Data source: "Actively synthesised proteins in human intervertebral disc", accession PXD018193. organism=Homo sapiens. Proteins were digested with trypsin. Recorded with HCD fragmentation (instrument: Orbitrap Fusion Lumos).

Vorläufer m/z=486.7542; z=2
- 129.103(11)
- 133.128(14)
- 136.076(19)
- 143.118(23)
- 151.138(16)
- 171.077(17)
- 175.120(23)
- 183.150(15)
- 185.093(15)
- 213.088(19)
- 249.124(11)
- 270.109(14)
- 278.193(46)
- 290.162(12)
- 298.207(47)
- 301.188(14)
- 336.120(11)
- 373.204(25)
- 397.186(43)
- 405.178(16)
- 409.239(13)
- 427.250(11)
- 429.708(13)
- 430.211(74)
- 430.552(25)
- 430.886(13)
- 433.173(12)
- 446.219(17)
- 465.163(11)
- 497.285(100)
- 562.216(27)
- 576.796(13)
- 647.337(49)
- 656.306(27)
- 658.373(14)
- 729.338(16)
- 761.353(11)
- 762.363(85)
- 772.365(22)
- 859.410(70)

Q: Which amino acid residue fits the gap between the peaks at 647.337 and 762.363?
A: Observed difference: 115.026. Matching residue: aspartate (D). Residue mass: 115.027.

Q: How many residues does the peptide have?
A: 8 residues in total.

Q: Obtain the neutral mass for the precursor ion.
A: M = (m/z − 1.00728) × 2 = 971.494 Da.

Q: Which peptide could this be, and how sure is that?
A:
1. LPDGYEFK(+4.03), 0.99

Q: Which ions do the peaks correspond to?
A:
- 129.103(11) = n/a
- 133.128(14) = y1-H2O
- 136.076(19) = immonium Y
- 143.118(23) = n/a
- 151.138(16) = y1
- 171.077(17) = n/a
- 175.120(23) = n/a
- 183.150(15) = a2
- 185.093(15) = n/a
- 213.088(19) = n/a
- 249.124(11) = n/a
- 270.109(14) = internal-PDG
- 278.193(46) = n/a
- 290.162(12) = n/a
- 298.207(47) = y2
- 301.188(14) = n/a
- 336.120(11) = internal-DGY
- 373.204(25) = n/a
- 397.186(43) = n/a
- 405.178(16) = n/a
- 409.239(13) = y3-H2O
- 427.250(11) = y3
- 429.708(13) = n/a
- 430.211(74) = y7++
- 430.552(25) = n/a
- 430.886(13) = n/a
- 433.173(12) = internal-PDGY
- 446.219(17) = n/a
- 465.163(11) = internal-DGYE
- 497.285(100) = n/a
- 562.216(27) = internal-PDGYE
- 576.796(13) = n/a
- 647.337(49) = y5
- 656.306(27) = n/a
- 658.373(14) = n/a
- 729.338(16) = n/a
- 761.353(11) = n/a
- 762.363(85) = y6
- 772.365(22) = n/a
- 859.410(70) = y7

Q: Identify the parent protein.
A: Galectin-1 (LGALS1, P09382), residues 101 to 108.

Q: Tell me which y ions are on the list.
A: y1, y2, y3, y5, y6 and y7.